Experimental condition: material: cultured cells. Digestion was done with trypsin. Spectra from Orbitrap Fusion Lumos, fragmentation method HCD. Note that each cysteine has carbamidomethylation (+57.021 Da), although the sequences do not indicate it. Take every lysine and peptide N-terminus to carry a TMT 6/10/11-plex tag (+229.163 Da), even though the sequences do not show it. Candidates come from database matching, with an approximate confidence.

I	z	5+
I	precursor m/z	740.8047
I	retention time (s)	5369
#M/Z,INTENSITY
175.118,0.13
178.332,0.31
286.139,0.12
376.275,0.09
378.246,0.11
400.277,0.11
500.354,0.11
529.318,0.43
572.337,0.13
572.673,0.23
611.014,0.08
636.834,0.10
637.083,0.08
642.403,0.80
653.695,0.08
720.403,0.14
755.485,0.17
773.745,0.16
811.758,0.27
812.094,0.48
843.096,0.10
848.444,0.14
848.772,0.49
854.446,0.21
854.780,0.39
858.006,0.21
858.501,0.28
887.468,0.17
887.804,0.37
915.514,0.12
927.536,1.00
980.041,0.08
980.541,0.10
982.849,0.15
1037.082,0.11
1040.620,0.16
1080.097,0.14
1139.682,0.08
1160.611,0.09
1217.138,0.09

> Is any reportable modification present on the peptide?
No, nothing to report.

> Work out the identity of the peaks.
175.118: y1 +R
500.354: y4 +VIL
858.006: y12++
572.337: y12+++
915.514: y13++ +D
980.041: y14++ +E
653.695: y14+++
1080.097: y16++ +SL
720.403: y16+++
773.745: y17+++ +C
1217.138: y18++ +N
811.758: y18+++
854.446: y19+++ +Q
887.468: y20+++ +V
400.277: b2 +AV
529.318: b3 +E
642.403: b4 +L
755.485: b5 +L
927.536: b7 +GD
1040.620: b8 +I
1139.682: b9 +V
286.139: internal-LGD
572.673: y12+++ 13C
812.094: y18+++ 13C
854.780: y19+++ 13C
858.501: y12++ 13C
887.804: y20+++ 13C
980.541: y14++ 13C

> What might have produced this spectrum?
AVELLGDIVQNCSLEDSQIEKERDVILR (99%)

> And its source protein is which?
Cytochrome b-c1 complex subunit 1, mitochondrial (UQCRC1, P31930), residues 143 to 170.

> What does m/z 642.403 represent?
m/z 642.403 is identified as b4, representing the first 4 residues (AVEL), charge 1+.

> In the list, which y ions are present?
y1, y4, y12, y13, y14, y16, y17, y18, y19 and y20.